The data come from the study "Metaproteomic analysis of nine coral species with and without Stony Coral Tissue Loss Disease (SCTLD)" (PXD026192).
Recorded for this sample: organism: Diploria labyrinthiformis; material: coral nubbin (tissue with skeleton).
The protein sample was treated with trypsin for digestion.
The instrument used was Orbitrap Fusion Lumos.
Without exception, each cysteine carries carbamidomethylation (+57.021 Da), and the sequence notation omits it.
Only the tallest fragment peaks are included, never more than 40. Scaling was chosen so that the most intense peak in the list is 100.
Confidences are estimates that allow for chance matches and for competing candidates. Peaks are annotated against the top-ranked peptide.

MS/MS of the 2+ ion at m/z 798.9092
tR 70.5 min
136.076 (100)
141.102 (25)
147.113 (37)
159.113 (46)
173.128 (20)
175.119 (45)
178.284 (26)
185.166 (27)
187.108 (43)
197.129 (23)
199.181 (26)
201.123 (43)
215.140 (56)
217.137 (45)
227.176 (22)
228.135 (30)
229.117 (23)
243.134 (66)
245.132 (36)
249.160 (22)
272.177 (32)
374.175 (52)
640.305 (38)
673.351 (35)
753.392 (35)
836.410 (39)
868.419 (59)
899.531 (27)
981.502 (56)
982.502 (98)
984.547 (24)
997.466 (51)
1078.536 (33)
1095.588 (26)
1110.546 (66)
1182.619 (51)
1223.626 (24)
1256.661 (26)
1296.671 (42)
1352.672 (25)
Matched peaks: {"imm Y": 136.076, "y1": 175.119, "a2": 217.137, "b2": 245.132, "b3": 374.175, "y5": 640.305, "y7": 868.419, "y8": 997.466, "y9": 1110.546, "y10": 1223.626, "y11": 1352.672}
Putative peptide: MLEILELDTNSYR, 90%
Mods: none; Calculated monoisotopic mass: 1595.7865 Da; Cleavages seen: 7 of 12; Stretches of unproven order: M1-L2, L7-D8, T9-Y12